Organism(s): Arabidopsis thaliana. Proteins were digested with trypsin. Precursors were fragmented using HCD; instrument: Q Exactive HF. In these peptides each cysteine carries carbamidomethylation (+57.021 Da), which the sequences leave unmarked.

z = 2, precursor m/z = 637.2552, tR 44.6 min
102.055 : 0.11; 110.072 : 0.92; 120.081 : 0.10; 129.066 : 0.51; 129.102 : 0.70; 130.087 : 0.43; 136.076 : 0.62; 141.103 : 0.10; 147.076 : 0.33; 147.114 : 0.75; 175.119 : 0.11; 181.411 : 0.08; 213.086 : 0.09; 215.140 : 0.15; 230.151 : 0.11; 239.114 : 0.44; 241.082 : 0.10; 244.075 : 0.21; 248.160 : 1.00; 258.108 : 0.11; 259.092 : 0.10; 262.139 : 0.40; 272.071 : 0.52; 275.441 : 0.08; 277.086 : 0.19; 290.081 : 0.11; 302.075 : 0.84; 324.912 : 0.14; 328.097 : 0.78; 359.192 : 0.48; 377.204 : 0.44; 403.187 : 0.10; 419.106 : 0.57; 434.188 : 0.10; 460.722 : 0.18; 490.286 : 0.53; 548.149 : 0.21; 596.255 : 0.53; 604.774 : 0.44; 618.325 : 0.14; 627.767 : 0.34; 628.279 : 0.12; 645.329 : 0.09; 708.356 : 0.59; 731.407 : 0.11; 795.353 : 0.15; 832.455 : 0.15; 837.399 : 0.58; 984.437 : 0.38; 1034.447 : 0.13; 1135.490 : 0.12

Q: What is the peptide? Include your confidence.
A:
- ECM(+15.99)EW(+31.99)LETK (90%)

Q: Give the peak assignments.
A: a1 at 102.055, y1-H2O at 129.102, y1-NH3 at 130.087, y1 at 147.114, y2-H2O at 230.151, y2 at 248.160, b2-H2O at 272.071, M(+15.99)E internal at 277.086, b2 at 290.081, y3-H2O at 359.192, y3 at 377.204, b3-H2O at 419.106, y4 at 490.286, b4-H2O at 548.149, y5 at 708.356, y6 at 837.399, y7 at 984.437

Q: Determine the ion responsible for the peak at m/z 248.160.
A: That peak, m/z 248.160, is y2: the last 2 residues (TK), charge 1+.

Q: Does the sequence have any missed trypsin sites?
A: The peptide contains none.